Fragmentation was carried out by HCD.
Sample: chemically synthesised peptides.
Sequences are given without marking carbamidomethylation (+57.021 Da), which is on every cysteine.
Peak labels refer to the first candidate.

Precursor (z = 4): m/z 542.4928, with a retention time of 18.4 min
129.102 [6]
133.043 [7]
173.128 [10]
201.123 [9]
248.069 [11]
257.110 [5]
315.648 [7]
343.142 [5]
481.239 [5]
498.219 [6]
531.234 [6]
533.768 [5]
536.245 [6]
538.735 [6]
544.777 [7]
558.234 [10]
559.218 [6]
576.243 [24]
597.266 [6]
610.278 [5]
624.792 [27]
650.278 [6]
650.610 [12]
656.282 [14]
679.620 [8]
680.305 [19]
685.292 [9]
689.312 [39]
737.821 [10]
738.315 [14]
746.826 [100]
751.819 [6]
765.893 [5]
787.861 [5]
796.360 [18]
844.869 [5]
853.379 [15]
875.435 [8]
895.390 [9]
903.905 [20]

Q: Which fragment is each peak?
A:
ion	m/z
y4	481.239
y5	610.278
y7	875.435
y9(2+)	544.777
y10(2+)	624.792
y11(2+)	689.312
y12(2+)	746.826
y12(3+)	498.219
y13(2+)	796.360
y14(2+)	853.379
y15(2+)	903.905
y16(3+)	656.282
y17(3+)	685.292
b2	201.123
b5	576.243
y1-H2O	129.102
y11-H2O(2+)	680.305
y12-H2O(2+)	737.821
y12-NH3(2+)	738.315
y14-NH3(2+)	844.869
y15-NH3(2+)	895.390
b3-H2O	343.142
b5-H2O	558.234
b5-NH3	559.218
a2	173.128
int. SC	248.069
imm C(cam)	133.043

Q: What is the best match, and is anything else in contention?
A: ISCTNVDECNVHKEGYNK [99%]